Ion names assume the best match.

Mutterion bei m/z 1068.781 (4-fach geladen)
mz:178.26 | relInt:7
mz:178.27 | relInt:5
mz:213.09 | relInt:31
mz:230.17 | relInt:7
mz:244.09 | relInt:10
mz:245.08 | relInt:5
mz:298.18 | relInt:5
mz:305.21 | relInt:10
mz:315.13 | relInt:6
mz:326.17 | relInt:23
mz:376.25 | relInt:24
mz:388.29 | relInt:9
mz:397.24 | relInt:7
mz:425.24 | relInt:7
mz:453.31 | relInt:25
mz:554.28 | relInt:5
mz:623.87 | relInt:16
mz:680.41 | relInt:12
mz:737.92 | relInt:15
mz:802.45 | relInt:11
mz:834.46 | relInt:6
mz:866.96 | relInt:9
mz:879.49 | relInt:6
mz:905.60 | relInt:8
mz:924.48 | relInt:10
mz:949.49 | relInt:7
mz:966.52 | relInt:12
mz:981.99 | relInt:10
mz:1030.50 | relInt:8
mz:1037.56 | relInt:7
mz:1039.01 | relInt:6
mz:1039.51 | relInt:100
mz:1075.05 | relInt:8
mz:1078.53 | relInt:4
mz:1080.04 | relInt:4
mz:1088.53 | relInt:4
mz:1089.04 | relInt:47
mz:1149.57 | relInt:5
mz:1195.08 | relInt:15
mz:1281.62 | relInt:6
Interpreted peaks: {"int. PD": 213.09, "int. EN": 244.09, "int. ED": 245.08, "cleaved tag": 305.21, "y3-H2O": 315.13, "int. PDL": 326.17, "b1": 376.25, "int. VPDL": 425.24, "b3 2+": 453.31, "int. PDLVE": 554.28, "b6 2+": 623.87, "b7 2+": 680.41, "b8 2+": 737.92, "b9 2+": 802.45, "b10 2+": 866.96, "y5": 879.49, "b3": 905.60, "b11 2+": 924.48, "y6-NH3": 949.49, "y6": 966.52, "b12 2+": 981.99, "b13-H2O 2+": 1030.50, "y7": 1037.56, "b13 2+": 1039.51, "b14-H2O 2+": 1080.04, "b14 2+": 1089.04, "y8-NH3": 1149.57, "b16 2+": 1195.08, "y9": 1281.62}
Candidate: [+304.2071]-APK[+304.2071]PEDIDEEDDDVPDLVENFDEASK[+304.2071]NEAN
Certainty: 0.98
Modified residues: a TMTpro tag on the N-terminus, a TMTpro tag on K3 and a TMTpro tag on K26; Formula: C164[13C]21H286N38[15N]6O70; Calculated mass: 4271.0699 Da; Share of listed intensity explained: 87%; Protein: Transcription factor BTF3 homolog 4 (Btf3l4, Q9CQH7); Protein's organism: Mus musculus; Observed mass: 4271.095 Da

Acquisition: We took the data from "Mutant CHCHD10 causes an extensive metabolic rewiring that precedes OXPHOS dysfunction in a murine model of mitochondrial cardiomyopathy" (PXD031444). The sample originates from Mus musculus. Sample conditions: material: heart. Peptides were produced with trypsin as the protease. Note that the data were acquired on Orbitrap Fusion Lumos with HCD fragmentation.